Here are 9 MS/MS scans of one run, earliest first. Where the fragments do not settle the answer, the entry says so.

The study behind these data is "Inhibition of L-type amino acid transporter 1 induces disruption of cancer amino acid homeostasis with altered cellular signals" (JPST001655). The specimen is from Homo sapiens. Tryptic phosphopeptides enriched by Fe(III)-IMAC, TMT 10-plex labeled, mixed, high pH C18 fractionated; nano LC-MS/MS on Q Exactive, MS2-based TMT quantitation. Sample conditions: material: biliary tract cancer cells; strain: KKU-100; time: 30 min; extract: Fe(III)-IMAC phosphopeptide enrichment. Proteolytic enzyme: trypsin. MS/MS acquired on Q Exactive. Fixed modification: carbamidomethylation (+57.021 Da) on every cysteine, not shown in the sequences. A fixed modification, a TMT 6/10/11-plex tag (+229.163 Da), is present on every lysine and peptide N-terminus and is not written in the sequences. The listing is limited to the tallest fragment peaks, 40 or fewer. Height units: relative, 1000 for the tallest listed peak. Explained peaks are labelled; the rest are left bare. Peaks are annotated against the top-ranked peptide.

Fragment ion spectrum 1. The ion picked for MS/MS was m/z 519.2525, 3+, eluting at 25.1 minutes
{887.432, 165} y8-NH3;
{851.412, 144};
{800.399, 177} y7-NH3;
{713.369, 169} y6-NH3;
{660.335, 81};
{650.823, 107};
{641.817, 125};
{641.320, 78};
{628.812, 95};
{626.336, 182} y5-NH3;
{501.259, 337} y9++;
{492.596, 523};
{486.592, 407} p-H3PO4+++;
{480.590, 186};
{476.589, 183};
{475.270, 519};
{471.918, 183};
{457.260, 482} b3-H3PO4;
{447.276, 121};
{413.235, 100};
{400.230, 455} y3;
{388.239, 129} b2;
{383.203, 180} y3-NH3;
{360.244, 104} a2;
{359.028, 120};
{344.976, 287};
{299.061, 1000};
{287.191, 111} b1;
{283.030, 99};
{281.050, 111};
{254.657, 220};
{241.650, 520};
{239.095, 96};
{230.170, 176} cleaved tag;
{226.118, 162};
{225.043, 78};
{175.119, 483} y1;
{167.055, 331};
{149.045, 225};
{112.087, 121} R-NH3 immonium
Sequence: GTS(ph)PSSSSRPQR 85%
Calculated monoisotopic mass: 1554.7354 Da
Matched intensity: 39%
Cleavages seen: 5 of 11

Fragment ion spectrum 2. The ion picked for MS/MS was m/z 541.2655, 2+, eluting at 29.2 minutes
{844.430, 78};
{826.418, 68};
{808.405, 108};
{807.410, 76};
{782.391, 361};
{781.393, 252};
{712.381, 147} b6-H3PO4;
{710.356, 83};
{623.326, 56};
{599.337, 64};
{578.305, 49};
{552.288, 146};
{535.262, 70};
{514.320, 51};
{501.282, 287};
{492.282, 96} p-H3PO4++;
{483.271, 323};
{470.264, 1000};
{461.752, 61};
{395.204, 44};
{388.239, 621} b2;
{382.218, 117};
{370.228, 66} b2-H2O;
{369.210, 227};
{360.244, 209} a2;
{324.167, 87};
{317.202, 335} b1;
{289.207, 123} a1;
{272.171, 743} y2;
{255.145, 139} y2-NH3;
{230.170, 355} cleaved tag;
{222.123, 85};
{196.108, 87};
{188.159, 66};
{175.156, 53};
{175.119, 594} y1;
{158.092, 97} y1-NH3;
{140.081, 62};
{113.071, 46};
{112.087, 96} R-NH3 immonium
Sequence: SAPGTS(ph)PR 95%
Calculated monoisotopic mass: 1080.5168 Da
Matched intensity: 47%
Cleavages seen: 4 of 7

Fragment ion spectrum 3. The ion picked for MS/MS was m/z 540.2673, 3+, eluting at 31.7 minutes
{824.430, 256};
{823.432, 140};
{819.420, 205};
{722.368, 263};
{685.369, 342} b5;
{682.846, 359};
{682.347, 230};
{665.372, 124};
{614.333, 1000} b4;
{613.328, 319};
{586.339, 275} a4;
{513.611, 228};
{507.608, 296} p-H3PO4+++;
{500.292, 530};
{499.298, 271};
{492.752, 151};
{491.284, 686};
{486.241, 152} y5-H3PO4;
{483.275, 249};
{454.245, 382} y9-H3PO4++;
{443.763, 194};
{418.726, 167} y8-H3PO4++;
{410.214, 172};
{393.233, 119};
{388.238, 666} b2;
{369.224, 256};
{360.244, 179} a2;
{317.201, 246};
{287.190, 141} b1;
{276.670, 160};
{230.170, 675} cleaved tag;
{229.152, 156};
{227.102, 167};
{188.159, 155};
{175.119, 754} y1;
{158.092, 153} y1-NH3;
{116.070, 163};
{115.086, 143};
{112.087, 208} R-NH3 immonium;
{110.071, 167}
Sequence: GTPEAPPRGS(ph)QGR 99%
Calculated monoisotopic mass: 1617.7827 Da
Matched intensity: 47%
Cleavages seen: 5 of 12

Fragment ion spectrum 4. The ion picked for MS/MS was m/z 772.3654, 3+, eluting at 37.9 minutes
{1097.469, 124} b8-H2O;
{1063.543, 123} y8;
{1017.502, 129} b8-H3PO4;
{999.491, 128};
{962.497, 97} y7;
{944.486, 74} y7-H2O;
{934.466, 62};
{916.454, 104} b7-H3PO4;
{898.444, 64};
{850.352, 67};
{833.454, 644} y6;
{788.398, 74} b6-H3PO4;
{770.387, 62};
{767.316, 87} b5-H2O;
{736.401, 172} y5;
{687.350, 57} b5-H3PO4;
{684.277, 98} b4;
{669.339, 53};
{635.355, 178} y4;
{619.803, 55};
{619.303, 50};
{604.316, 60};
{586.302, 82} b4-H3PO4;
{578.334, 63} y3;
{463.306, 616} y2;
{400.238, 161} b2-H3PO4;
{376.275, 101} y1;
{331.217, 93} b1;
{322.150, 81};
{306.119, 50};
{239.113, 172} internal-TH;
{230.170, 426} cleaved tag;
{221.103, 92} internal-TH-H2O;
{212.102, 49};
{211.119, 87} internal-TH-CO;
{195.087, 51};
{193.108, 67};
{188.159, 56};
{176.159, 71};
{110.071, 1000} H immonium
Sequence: TS(ph)GETTQTHTEPTGDSK 95%
Calculated monoisotopic mass: 2314.0732 Da
Matched intensity: 83%
Cleavages seen: 10 of 16

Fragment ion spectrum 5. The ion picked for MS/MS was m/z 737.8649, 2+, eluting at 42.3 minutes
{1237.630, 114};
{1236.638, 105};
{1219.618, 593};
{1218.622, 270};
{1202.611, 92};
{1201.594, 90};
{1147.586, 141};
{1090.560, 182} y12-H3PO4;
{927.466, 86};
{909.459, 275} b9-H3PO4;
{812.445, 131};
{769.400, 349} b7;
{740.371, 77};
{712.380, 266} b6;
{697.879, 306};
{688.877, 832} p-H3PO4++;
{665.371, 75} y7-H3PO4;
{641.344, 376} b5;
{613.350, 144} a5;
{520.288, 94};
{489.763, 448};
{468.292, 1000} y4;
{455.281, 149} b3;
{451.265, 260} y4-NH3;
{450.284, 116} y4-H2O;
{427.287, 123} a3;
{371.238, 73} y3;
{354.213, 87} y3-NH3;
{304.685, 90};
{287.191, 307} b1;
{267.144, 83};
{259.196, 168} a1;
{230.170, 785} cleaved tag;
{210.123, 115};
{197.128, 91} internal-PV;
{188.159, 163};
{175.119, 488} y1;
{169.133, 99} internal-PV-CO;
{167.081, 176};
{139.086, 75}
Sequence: GPAGEAGAS(ph)PPVR 99%
Calculated monoisotopic mass: 1473.7180 Da
Matched intensity: 66%
Cleavages seen: 8 of 12

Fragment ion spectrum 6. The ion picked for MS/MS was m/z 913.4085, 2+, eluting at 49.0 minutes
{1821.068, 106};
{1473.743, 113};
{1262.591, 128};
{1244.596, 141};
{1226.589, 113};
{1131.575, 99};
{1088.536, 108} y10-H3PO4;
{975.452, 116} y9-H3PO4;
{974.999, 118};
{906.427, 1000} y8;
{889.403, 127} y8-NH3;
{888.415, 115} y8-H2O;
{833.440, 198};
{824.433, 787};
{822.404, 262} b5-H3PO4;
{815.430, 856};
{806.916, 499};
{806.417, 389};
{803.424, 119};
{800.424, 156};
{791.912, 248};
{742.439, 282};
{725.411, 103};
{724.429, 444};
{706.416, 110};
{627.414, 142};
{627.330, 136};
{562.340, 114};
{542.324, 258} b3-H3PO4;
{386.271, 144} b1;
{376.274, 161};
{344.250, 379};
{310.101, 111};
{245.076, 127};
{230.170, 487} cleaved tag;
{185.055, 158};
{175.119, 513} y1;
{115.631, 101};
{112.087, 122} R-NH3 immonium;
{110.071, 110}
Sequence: RSS(ph)LS(ph)PPSSAYER 65% or RS(ph)SLS(ph)PPSSAYER 20%
Localization is not certain.

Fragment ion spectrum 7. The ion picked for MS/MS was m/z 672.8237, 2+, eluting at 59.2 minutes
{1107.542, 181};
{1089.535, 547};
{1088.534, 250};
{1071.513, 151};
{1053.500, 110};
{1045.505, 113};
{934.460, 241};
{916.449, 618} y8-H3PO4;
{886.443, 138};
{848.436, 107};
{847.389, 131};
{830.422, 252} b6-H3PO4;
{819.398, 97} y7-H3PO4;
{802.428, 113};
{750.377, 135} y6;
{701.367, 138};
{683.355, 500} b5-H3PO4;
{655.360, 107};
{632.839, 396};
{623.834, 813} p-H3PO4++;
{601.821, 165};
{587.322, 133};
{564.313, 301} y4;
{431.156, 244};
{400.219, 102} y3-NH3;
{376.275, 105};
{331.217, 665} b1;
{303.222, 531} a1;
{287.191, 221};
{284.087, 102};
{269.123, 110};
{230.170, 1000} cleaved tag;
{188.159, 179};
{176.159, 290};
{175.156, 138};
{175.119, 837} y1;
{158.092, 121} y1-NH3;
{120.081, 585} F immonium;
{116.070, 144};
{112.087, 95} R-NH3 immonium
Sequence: TPS(ph)GEFLER 98%
Calculated monoisotopic mass: 1343.6325 Da
Matched intensity: 59%
Cleavages seen: 4 of 8

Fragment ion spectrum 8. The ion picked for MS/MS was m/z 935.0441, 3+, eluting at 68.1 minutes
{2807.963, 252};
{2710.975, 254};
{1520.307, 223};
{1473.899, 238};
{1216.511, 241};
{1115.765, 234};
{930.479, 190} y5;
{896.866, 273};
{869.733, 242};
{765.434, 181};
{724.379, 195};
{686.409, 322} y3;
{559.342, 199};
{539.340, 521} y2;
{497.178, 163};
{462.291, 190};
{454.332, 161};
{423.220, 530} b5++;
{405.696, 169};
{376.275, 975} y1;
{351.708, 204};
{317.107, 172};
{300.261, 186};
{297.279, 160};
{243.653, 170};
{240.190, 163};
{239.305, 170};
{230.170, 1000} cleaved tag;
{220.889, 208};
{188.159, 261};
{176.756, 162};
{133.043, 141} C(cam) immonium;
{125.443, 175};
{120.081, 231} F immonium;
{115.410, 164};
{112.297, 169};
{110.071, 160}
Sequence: TNREDCFES(ph)ES(ph)EDEFYK 85%
Calculated monoisotopic mass: 2802.1175 Da
Matched intensity: 41%
Cleavages seen: 5 of 16

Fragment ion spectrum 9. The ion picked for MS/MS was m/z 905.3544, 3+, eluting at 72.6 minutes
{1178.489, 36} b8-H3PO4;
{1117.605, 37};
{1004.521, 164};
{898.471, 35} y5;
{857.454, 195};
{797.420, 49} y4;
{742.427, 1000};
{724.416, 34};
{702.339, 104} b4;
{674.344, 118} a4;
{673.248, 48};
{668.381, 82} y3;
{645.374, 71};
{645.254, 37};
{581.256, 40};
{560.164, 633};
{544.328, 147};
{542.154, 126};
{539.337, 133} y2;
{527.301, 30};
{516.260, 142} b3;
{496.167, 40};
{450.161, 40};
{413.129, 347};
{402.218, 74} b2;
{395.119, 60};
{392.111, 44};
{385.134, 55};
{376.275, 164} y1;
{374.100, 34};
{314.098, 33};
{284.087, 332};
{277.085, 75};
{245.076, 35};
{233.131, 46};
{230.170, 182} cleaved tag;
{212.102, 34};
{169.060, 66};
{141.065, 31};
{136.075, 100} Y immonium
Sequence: GDNWYS(ph)EDEDT(ph)DTEEYK 75% or GDNWY(ph)S(ph)EDEDTDTEEYK 10% or GDNWY(ph)SEDEDT(ph)DTEEYK 10%
Localization is not certain.